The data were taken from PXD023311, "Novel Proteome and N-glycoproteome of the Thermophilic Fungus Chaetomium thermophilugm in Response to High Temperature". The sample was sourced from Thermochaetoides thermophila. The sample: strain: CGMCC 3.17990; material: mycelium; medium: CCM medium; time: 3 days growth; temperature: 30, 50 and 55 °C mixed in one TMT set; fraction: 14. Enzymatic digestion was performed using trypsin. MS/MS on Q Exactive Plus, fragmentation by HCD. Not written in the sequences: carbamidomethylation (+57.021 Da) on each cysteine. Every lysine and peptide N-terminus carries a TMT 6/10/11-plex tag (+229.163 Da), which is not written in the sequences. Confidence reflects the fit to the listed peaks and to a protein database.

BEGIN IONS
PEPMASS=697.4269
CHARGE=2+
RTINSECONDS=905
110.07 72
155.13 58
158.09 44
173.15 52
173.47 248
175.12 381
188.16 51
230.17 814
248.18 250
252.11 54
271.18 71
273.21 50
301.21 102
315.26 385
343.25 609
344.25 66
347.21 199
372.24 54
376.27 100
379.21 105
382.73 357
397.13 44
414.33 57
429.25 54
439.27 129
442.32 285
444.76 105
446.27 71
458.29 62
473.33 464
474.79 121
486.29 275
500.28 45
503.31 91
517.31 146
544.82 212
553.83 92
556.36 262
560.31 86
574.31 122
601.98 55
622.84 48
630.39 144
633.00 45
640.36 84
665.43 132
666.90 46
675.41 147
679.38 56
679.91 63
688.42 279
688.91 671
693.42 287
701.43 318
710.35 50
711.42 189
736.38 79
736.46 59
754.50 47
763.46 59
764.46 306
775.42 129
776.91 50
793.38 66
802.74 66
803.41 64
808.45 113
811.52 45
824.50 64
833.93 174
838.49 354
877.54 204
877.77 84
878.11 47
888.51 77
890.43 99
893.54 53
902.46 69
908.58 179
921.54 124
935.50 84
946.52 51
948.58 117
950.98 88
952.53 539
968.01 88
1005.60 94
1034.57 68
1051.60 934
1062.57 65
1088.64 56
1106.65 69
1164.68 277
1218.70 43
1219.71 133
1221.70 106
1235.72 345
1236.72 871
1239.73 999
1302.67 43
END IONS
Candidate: IVNHAIAGTIR
P(correct): 0.99
Not ruled out: none in contention
Molecular formula: C59[13C]4H109N18[15N]O16
Precursor mass error: -0.8 ppm
Explained intensity: 54%
Bonds covered: 10 of 10
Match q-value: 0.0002
Source protein: Anthranilate synthase component I-like protein (CTHT_0045450, G0S9D5)
Taxon: Chaetomium thermophilum
Assigned peaks:
m/z 110.07: imm. H
m/z 158.09: y1-NH3+
m/z 175.12: y1+
m/z 230.17: cleaved tag
m/z 252.11: int(NH)
m/z 271.18: y2-NH3+
m/z 315.26: a1+
m/z 343.25: b1+
m/z 382.73: b5++
m/z 414.33: a2+
m/z 429.25: y4-NH3+
m/z 439.27: b6++
m/z 442.32: b2+
m/z 446.27: y4+
m/z 474.79: b7++
m/z 500.28: y5-NH3+
m/z 503.31: b8++
m/z 517.31: y5+
m/z 544.82: b9-H2O++
m/z 553.83: b9++
m/z 556.36: b3+
m/z 630.39: y6+
m/z 665.43: a4+
m/z 675.41: b4-H2O+
m/z 688.42: precursor-H2O++
m/z 688.91: precursor-NH3++
m/z 693.42: b4+
m/z 701.43: y7+
m/z 736.46: a5+
m/z 764.46: b5+
m/z 838.49: y8+
m/z 877.54: b6+
m/z 935.50: y9-NH3+
m/z 948.58: b7+
m/z 952.53: y9+
m/z 1005.60: b8+
m/z 1034.57: y10-NH3+
m/z 1051.60: y10+
m/z 1088.64: b9-H2O+
m/z 1106.65: b9+